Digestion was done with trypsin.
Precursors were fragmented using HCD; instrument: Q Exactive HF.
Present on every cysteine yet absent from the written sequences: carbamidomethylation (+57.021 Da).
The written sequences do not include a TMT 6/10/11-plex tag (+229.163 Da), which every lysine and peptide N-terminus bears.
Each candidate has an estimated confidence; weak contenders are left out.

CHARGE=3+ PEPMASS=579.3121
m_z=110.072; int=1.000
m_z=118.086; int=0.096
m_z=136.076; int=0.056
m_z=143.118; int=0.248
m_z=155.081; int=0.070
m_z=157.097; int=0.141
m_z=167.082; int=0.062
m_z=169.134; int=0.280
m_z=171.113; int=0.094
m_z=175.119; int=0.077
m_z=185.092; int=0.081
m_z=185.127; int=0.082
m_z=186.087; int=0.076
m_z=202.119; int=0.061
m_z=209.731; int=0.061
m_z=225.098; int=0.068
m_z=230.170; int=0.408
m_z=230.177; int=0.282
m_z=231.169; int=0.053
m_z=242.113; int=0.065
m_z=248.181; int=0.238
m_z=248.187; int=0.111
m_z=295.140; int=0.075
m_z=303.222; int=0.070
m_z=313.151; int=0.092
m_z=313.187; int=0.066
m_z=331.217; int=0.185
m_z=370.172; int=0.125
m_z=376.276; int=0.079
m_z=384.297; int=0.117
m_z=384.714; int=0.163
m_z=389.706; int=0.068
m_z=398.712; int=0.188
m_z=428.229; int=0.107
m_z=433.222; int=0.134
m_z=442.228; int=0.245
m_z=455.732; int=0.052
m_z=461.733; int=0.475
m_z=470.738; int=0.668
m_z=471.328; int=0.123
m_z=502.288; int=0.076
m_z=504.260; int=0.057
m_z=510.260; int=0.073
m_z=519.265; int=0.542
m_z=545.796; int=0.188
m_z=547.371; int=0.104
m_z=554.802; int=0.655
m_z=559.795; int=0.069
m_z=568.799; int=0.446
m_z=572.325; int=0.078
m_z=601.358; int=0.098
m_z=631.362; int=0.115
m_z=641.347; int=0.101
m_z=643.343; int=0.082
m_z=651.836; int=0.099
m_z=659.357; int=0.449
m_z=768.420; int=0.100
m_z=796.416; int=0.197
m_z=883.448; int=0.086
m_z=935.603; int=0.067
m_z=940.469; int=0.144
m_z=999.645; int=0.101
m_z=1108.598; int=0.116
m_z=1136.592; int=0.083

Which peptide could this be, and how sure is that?
TPSGSHSGPVPSQGLV - 99%

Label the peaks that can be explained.
110.072,immonium H
118.086,y(1)
143.118,int. GL-CO
155.081,int. GP
157.097,int. PS-CO
167.082,int. PS-H2O
171.113,int. GL
185.092,int. PS
186.087,int. QG
225.098,int. SH
230.170,intact tag
231.169,y(2)
242.113,int. PSG
295.140,int. PSQ-H2O
303.222,a(1)
313.151,int. PSQ
331.217,b(1)
370.172,int. PSQG
389.706,b(6)-H2O^2
398.712,b(6)^2
433.222,b(7)-H2O^2
442.228,b(7)^2
461.733,b(8)-H2O^2
470.738,b(8)^2
510.260,b(9)-H2O^2
519.265,b(9)^2
559.795,b(10)-H2O^2
568.799,b(10)^2
572.325,b(4)
631.362,a(5)
641.347,b(5)-H2O
651.836,b(12)-H2O^2
659.357,b(5)
768.420,a(6)
796.416,b(6)
883.448,b(7)
940.469,b(8)
1108.598,a(10)
1136.592,b(10)

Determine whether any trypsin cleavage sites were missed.
No.

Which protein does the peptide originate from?
Probable ATP-dependent RNA helicase DDX49 (DDX49, Q9Y6V7), residues 468 to 483.